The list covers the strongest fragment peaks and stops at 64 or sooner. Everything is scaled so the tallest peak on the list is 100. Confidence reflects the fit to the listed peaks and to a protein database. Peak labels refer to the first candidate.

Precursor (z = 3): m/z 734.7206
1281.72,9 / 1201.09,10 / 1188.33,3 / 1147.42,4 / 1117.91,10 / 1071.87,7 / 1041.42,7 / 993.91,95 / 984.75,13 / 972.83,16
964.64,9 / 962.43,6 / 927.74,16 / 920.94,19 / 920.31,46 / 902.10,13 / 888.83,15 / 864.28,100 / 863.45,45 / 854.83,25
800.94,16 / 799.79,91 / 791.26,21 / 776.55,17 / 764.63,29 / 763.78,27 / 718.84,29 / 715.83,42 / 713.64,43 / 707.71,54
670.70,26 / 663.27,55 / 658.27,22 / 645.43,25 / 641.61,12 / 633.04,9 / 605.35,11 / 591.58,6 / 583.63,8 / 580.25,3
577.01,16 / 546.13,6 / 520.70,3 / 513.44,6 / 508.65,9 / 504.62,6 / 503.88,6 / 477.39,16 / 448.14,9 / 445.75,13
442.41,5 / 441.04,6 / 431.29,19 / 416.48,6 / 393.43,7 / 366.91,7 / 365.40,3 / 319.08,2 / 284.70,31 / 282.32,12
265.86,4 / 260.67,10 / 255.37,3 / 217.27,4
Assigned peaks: y5 at 645.43 | y14(2+) at 763.78 | y15(2+) at 799.79 | y16(2+) at 863.45 | y17(2+) at 920.31 | y18(2+) at 993.91 | b2 at 217.27 | b4 at 477.39 | b5 at 605.35 | y11-18 at 1281.72 | y18-18(2+) at 984.75 | b6-18 at 658.27 | y13(2+) or b14(2+) at 707.71
Sequence: TDM[+15.9949]IQALGGVEGILE[+14.0157]HTLFK
How sure: likely, 75%
Also possible: TDM[+15.9949]IQALGGVE[+14.0157]GILEHTLFK (long shot, 10%)
The fragments leave the site open.
Taxon: Homo sapiens | Measured neutral mass: 2201.140 Da

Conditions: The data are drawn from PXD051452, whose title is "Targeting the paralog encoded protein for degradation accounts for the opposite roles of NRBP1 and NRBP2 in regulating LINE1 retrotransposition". Species sampled: Homo sapiens. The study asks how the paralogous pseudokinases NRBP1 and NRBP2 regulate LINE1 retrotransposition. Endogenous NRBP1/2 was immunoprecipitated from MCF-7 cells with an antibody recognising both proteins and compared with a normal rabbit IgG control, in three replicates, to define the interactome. Conditions of this sample: strain: MCF-7; material: cells; extract: immunoprecipitate, in-gel trypsin digest. The protease here was trypsin. MS2 resolution: low (0.5 m/z tolerance).